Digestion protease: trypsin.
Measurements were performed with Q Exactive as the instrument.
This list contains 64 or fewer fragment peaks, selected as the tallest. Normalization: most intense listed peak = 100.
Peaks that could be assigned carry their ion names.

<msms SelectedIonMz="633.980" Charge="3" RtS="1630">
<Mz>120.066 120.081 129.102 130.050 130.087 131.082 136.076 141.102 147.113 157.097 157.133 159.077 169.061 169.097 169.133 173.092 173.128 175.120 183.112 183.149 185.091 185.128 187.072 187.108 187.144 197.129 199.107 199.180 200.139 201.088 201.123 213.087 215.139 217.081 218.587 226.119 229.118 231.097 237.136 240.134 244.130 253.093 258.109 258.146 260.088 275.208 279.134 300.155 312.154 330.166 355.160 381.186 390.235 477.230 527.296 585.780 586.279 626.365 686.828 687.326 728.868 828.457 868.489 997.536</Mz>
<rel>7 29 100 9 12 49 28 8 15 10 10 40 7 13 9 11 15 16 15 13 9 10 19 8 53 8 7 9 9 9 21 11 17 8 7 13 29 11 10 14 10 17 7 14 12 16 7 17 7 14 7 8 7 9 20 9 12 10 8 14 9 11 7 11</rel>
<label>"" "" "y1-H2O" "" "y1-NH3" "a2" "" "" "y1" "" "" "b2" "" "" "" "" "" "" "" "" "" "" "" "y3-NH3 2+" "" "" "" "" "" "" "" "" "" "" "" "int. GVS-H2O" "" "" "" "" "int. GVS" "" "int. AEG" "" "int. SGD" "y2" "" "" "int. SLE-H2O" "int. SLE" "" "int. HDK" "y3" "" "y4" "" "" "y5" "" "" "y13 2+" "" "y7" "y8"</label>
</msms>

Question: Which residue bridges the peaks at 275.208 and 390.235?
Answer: The peaks are 115.027 apart, matching aspartate (D) with residue mass 115.027.

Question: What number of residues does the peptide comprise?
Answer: Residue count: 18.

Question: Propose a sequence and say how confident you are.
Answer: SAEGVSGDSLEELVHDKK (confidence 0.99)

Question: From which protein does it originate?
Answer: Acetyl-CoA synthetase-like protein (CC77DRAFT_929082, A0A177DX01, Alternaria alternata), residues 612 to 629 (shared; other genes: 1).

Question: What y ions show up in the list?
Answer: y1, y2, y3, y4, y5, y7, y8 and y13.

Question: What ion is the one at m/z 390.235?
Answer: The identity of the m/z 390.235 peak is y3: the last 3 residues (DKK), charge 1+.